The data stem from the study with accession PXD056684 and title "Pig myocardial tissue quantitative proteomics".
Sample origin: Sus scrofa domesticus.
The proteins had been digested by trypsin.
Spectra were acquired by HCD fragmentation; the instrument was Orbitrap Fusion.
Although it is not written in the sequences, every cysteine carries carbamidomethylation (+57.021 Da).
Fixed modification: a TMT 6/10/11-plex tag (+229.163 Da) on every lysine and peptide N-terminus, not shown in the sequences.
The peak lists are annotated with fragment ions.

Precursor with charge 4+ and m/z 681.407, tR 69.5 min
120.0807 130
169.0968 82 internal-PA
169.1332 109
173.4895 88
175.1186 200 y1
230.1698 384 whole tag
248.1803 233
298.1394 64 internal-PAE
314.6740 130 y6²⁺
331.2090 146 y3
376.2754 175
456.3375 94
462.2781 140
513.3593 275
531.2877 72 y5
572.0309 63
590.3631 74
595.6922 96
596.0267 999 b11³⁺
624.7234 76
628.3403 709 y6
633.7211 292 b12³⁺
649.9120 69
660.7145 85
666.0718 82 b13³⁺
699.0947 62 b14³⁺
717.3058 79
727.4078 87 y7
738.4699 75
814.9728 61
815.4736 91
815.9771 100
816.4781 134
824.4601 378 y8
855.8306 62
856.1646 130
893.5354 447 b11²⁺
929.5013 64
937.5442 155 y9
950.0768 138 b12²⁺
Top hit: TTKPTKPAASDLPVPAEGVR
Posterior probability: 90%
Molecular formula: C113[13C]12H211N28[15N]3O35; Calculated monoisotopic mass: 2721.5997 Da; Explained intensity: 64%; Backbone bonds with an ion: 7 of 19; Measured neutral mass: 2721.599 Da; Stretches of unproven order: T1-D11, A16-E17, G18-V19